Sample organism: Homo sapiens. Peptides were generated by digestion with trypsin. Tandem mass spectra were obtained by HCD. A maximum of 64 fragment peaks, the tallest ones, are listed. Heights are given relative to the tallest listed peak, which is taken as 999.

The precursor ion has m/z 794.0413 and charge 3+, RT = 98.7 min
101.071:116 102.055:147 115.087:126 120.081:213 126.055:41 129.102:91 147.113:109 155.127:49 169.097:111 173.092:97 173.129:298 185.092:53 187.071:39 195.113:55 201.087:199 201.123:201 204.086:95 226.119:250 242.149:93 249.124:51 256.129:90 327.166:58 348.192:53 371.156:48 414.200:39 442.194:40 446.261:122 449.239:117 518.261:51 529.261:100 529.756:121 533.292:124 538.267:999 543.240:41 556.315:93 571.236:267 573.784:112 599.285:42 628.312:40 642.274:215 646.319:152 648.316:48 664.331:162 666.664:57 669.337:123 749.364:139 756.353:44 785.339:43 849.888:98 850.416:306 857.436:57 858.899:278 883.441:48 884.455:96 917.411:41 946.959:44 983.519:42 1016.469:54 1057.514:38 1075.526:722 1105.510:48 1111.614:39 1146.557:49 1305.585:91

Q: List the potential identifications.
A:
1. SLFTSQPSGEAEAPQTTDSPTTK (confidence 0.99)

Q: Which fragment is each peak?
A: 101.07 [Imm-Q] | 102.06 [Imm-E] | 120.08 [Imm-F] | 129.10 [y1-H2O] | 147.11 [y1] | 169.10 [internal AP] | 173.09 [internal EA-CO] | 173.13 [a2] | 185.09 [internal PS] | 187.07 [internal GE] | 201.09 [internal EA] | 201.12 [b2] | 226.12 [internal QP] | 249.12 [internal FT] | 327.17 [internal PQT] | 348.19 [b3] | 371.16 [internal PSGE] | 414.20 [internal TSQP] | 442.19 [internal PSGEA] | 446.26 [y4] | 449.24 [b4] | 518.26 [b5-H2O] | 529.26 [y10-H2O(2+)] | 529.76 [y10-NH3(2+)] | 533.29 [y5] | 538.27 [y10(2+)] | 543.24 [internal PQTTD] | 571.24 [internal PSGEAE] | 573.78 [y11(2+)] | 646.32 [b6-H2O] | 648.32 [y6] | 664.33 [b6] | 749.36 [y7] | 849.89 [y17-H2O(2+)] | 850.42 [y8] | 858.90 [y17(2+)] | 1016.47 [b10-H2O] | 1057.51 [y10-H2O] | 1075.53 [y10] | 1105.51 [b11] | 1146.56 [y11] | 1305.59 [b13]

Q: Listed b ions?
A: b2, b3, b4, b6, b11 and b13.

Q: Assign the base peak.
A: The peak at m/z 538.267 belongs to y10(2+), i.e. the last 10 residues (PQTTDSPTTK), charge 2+.

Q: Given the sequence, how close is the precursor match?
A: Theory gives m/z 794.0432; the error is then -2.4 ppm.

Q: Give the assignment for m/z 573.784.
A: The peak at m/z 573.784 belongs to y11(2+), i.e. the last 11 residues (APQTTDSPTTK), charge 2+.